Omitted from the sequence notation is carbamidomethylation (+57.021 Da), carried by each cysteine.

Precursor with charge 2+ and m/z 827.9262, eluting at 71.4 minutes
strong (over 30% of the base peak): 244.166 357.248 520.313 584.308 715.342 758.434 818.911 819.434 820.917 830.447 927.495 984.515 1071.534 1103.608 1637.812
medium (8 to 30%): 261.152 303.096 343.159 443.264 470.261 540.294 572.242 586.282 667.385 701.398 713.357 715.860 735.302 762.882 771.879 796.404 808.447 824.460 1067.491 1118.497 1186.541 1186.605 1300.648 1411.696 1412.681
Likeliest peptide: LLENNSGPYFYIPK
Conf.: almost certain
Modifications: none
Formula: C79H115N17O22
Calculated monoisotopic mass: 1653.8403 Da
Cleavages seen: 9 of 13
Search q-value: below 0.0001
Ion assignments:
244.166: y2 +PK
357.248: y3 +I
520.313: y4 +Y
667.385: y5 +F
830.447: y6 +Y
927.495: y7 +P
984.515: y8 +G
1071.534: y9 +S
470.261: b4
584.308: b5 +N
1411.696: b12
762.882: y13-NH3++
1118.497: b10-NH3
818.911: precursor-H2O++

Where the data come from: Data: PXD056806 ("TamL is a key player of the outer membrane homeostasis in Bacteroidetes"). The sample under study is from Flavobacterium johnsoniae. The sample: medium: CYE medium. Proteins were digested with trypsin. Data acquired on timsTOF Pro.